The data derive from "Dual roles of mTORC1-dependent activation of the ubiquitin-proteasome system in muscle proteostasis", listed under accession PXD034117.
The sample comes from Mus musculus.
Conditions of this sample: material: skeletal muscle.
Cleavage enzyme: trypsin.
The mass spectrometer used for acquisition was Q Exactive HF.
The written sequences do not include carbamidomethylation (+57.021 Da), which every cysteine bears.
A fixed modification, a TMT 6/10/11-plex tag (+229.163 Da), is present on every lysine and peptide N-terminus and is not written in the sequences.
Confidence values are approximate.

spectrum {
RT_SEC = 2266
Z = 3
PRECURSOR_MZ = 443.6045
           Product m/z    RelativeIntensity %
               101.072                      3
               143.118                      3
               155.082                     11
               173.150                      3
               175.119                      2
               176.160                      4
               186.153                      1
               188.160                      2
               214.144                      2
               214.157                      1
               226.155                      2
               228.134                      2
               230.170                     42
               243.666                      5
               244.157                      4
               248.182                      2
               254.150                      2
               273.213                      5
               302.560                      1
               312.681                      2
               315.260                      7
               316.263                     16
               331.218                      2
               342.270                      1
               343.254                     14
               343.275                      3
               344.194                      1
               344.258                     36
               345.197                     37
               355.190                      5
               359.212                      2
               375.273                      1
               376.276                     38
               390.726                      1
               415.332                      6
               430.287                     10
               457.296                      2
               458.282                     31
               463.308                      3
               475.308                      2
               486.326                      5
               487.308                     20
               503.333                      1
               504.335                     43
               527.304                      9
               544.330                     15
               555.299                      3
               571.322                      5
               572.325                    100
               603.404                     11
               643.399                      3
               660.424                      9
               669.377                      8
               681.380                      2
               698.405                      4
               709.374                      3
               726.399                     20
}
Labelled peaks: y1 (376.28), y2 (504.34), y3 (603.40), y4 (660.42), b1 (345.20), b2 (458.28), b3 (572.33), b4 (669.38), b5 (726.40), y2-H2O (486.33), y2-NH3 (487.31), y2-NH3^2 (244.16), y4-NH3 (643.40), b3-NH3 (555.30), b5-NH3 (709.37), a2 (430.29), a3 (544.33), a5 (698.41), int. PG (155.08), int. LN (228.13), int. PGV (254.15), immonium Q (101.07), tag ion (230.17)
Call: DLNPGVQK
Reliability: 0.99
Could also be: -
Modified residues: only the fixed ones
Chemical formula: C53[13C]8H103N13[15N]2O17
Explained intensity: 73%
Bonds covered: 7 of 7
From protein: LIM and cysteine-rich domains protein 1 (Lmcd1, Q8VEE1)
Protein positions: 7-14
Organism: Mus musculus
Precursor neutral mass: 1327.792 Da